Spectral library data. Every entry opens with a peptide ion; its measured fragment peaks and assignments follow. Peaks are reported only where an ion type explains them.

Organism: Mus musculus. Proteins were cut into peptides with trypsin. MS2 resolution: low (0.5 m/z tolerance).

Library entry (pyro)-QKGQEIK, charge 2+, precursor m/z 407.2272
mz:129.1, intensity:6, assignment:y1-H2O
mz:212.1, intensity:6, assignment:a2
mz:240.1, intensity:5, assignment:b2
mz:260.2, intensity:13, assignment:y2
mz:371.3, intensity:5, assignment:y3-H2O
mz:389.0, intensity:100, assignment:y3
mz:398.5, intensity:88, assignment:parent-H2O++
mz:554.4, intensity:5, assignment:b5
mz:574.4, intensity:8, assignment:y5
mz:667.5, intensity:5, assignment:b6
mz:684.5, intensity:6, assignment:y6-H2O
Confidence in the match: 0.85